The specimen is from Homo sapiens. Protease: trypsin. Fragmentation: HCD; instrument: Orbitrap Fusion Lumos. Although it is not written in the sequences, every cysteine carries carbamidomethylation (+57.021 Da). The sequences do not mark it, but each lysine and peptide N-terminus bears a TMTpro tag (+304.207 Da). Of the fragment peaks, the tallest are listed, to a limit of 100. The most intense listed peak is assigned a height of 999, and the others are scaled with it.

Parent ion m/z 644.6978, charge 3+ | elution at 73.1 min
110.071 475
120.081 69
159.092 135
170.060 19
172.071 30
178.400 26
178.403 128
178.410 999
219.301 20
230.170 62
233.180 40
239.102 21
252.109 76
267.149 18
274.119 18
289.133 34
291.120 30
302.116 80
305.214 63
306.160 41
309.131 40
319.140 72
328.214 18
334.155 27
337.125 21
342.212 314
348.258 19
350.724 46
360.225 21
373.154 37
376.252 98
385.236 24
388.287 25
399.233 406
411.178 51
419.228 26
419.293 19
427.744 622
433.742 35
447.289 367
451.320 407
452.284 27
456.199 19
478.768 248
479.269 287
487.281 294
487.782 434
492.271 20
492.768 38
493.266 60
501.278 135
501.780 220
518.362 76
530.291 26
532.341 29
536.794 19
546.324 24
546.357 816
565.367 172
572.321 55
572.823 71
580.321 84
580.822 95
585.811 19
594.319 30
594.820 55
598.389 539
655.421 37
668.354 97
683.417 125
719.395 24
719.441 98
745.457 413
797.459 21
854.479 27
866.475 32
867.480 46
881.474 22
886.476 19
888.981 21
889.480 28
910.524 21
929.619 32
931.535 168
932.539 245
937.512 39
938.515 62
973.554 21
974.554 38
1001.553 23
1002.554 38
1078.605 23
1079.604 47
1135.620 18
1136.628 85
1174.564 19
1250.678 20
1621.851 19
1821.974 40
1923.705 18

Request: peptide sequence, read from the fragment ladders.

The uncharged mass of the precursor at m/z 644.6978 (3+) is 1931.072 Da.

y ladder (C-terminus first), start = water + proton (19.018):
y1 451.320: +432.302 = K(+304.21)
y2 598.389: +147.069 = F
y3 745.457: +147.068 = F
y4 931.535: +186.078 = W
y5 1078.605: +147.070 = F
y6 1135.620: +57.015 = G
Last y -> MH+ (whole peptide): 796.46 = a stretch of undetermined residues

b-ion ladder, read starting at the N-terminus, from a single proton (1.007):
b1 376.252: +375.245 = A with the terminal +304.21
b2 447.289: +71.037 = A
b3 546.357: +99.068 = V
b4 683.417: +137.060 = H
b5 797.459: +114.042 = N
b6 854.479: +57.020 = G
b7 1001.553: +147.074 = F

Sequence matched: AAVHNGFWFFK (theoretical mass 1931.070 Da).

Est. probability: 99%
Matched peaks: 110.071 Imm-H; 120.081 Imm-F; 159.092 Imm-W; 172.071 internal-NG; 252.109 internal-HN; 305.214 cleaved tag; 306.160 internal-FW-28; 309.131 internal-HNG; 319.140 internal-NGF; 334.155 internal-FW; 342.212 b4^2; 348.258 a1; 376.252 b1; 399.233 b5^2; 419.228 b6-17^2; 419.293 a2; 427.744 b6^2; 447.289 b2; 451.320 y1; 456.199 internal-HNGF; 492.271 b7-18^2; 492.768 b7-17^2; 501.278 b7^2; 518.362 a3; 546.357 b3; 594.319 b8^2; 598.389 y2; 655.421 a4; 683.417 b4; 745.457 y3; 797.459 b5; 854.479 b6; 931.535 y4; 973.554 a7; 1001.553 b7; 1078.605 y5; 1135.620 y6